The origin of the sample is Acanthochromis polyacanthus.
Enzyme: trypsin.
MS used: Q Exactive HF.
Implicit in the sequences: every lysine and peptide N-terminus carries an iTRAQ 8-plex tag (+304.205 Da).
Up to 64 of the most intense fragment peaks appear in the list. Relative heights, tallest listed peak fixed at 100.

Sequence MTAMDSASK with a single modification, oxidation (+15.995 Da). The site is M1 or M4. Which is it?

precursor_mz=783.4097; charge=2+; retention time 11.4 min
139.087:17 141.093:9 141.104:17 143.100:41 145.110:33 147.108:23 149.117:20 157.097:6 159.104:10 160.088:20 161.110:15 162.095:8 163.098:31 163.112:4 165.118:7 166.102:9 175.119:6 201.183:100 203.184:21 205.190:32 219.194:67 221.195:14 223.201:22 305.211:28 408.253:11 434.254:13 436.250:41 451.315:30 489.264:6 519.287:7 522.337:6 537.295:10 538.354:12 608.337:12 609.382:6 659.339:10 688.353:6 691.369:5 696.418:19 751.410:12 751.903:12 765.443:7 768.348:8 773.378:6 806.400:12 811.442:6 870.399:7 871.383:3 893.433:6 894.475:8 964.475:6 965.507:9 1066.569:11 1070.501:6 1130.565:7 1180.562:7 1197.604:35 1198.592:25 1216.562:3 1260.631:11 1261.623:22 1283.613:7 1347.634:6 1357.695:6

Checked against b1 at 436.250, b2 at 537.295 and b3 at 608.337: M4 fits, no fit for M1. The modified residue is M4: MTAM(+15.99)DSASK.

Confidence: 99%
Fragment annotation: [(451.315, "y1"), (538.354, "y2"), (609.382, "y3"), (696.418, "y4"), (811.442, "y5"), (1130.565, "y8"), (436.250, "b1"), (537.295, "b2"), (608.337, "b3"), (870.399, "b5"), (894.475, "y6-CH4SO"), (1066.569, "y8-CH4SO"), (519.287, "b2-H2O"), (691.369, "b4-CH4SO"), (806.400, "b5-CH4SO"), (893.433, "b6-CH4SO"), (408.253, "a1"), (751.410, "precursor-CH4SO 2+"), (305.211, "whole tag")]